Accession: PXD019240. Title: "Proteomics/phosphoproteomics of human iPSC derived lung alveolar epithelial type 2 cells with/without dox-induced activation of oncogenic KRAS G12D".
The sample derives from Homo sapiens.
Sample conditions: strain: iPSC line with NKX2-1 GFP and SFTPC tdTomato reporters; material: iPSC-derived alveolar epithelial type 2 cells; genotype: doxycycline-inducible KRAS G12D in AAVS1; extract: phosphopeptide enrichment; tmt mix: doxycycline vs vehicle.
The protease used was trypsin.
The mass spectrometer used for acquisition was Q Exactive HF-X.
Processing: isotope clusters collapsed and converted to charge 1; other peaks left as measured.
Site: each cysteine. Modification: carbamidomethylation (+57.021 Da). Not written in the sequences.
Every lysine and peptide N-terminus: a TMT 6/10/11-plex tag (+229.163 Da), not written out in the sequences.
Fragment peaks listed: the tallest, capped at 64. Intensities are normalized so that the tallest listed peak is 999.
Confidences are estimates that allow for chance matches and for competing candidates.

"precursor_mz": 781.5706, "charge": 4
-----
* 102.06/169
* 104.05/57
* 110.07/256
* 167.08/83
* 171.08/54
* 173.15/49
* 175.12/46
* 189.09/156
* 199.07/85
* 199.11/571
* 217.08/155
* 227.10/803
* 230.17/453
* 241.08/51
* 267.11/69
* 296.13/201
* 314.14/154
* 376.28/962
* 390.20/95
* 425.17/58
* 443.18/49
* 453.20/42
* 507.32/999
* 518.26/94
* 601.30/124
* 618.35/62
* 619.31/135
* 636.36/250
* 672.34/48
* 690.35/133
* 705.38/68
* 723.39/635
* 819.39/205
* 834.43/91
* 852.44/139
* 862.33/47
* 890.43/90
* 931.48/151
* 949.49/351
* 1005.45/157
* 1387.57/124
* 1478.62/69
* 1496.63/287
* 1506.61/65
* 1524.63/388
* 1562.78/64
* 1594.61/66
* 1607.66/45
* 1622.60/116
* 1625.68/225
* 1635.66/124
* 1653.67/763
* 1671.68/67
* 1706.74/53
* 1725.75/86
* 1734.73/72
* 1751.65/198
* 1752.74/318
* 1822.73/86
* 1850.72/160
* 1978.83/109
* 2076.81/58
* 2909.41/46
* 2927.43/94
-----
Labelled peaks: 102.06 [imm. E]; 104.05 [imm. M]; 110.07 [imm. H]; 189.09 [internal ES-CO]; 199.07 [internal ES-H2O]; 199.11 [internal PE-CO]; 217.08 [internal ES]; 227.10 [internal PE]; 230.17 [tag ion]; 267.11 [internal HE]; 296.13 [internal PES-H2O]; 314.14 [internal PES]; 376.28 [y1]; 390.20 [b1]; 443.18 [internal EPES]; 453.20 [internal PEPE]; 507.32 [y2]; 518.26 [b2]; 601.30 [b3-H2O]; 618.35 [y3-H2O]; 619.31 [b3]; 636.36 [y3]; 672.34 [b4-H2O]; 690.35 [b4]; 705.38 [y4-H2O]; 723.39 [y4]; 819.39 [b5]; 834.43 [y5-H2O]; 852.44 [y5]; 890.43 [b6]; 931.48 [y6-H2O]; 949.49 [y6]; 1005.45 [b7]; 1622.60 [b12-H3PO4]; 1751.65 [b13-H3PO4]; 1850.72 [b14-H3PO4]; 2076.81 [b16-H3PO4]
First choice: CQTAEADS[+79.9663]ES[+79.9663]DHEVPEPESEMK
P(correct): 99%
Alternatives: -
Modified residues: phosphorylation on S8 and phosphorylation on S10
Mass error: -0.2 ppm
Explained intensity: 71%
Cleavages seen: 13 of 21
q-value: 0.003
From protein: Condensin complex subunit 3 (NCAPG, Q9BPX3)
Position in protein: 966-987